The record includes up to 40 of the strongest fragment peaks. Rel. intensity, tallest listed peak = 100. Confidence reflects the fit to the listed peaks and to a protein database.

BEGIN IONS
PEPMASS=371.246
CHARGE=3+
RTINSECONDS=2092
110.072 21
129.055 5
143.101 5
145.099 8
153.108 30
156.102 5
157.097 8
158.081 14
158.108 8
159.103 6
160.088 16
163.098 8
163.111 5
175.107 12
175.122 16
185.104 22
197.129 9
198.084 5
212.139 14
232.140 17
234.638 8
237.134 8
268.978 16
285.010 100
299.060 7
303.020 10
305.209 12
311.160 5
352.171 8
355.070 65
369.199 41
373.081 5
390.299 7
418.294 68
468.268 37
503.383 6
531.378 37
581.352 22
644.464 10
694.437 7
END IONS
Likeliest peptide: [iTRAQ8plex]-LLLVHGR, secure
Modifications: an iTRAQ 8-plex tag on the N-terminus
Formula: C44[13C]7H90N15[15N]O11
Share of listed intensity explained: 45%
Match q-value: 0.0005
Protein match: Phospholipid-transporting ATPase (C7M84_004527, A0A3R7T1R5)
Marked peaks: Imm-H (110.072) | y3++ (185.104) | y2 (232.140) | y4++ (234.638) | int VH (237.134) | y3-NH3 (352.171) | y3 (369.199) | a1 (390.299) | b1 (418.294) | y4 (468.268) | a2 (503.383) | b2 (531.378) | y5 (581.352) | b3 (644.464) | y6 (694.437)

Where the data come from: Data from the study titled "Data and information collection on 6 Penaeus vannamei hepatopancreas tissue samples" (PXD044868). The sample under study is from Penaeus vannamei. Sample conditions: material: hepatopancreas; treatment: white spot syndrome virus infection; time: 12 h post infection. Peptides were produced with trypsin as the protease. Mass spectrometer used: Q Exactive HF.